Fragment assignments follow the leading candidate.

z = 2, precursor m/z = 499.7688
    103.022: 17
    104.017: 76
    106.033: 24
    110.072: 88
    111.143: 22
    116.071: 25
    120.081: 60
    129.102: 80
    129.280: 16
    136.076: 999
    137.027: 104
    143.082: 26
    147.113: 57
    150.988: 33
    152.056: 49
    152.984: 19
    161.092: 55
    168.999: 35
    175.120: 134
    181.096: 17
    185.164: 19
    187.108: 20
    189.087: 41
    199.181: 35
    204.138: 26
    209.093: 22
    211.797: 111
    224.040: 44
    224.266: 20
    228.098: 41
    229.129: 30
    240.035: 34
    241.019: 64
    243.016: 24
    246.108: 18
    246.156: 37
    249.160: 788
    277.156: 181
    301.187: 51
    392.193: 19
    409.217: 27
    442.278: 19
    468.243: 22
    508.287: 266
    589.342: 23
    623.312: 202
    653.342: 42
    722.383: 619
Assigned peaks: 136.076 -> imm. Y | 175.120 -> y1 | 229.129 -> y2-NH3 | 246.156 -> y2 | 249.160 -> a2 | 277.156 -> b2 | 392.193 -> y3-NH3 | 409.217 -> y3 | 508.287 -> y4 | 623.312 -> y5 | 722.383 -> y6
Candidate: YIVDVYAR (99%)
Modified residues: none | Formula: C47H71N11O13 | Theoretical neutral mass: 997.5233 Da | Cleavages seen: 6 of 7 | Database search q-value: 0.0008 | Source protein: Enolase (eno, P37869) | Position in protein: 3-10 | Protein's organism: Bacillus subtilis | Observed mass: 997.523 Da | Residues whose order the peaks leave open: Y1-I2

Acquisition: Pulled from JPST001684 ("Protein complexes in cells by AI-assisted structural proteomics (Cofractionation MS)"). In terms of species, the sample is from Bacillus subtilis subsp. subtilis str. 168. Sample details: strain: 168. For digestion, trypsin was used. Tandem mass spectra were obtained on Q Exactive.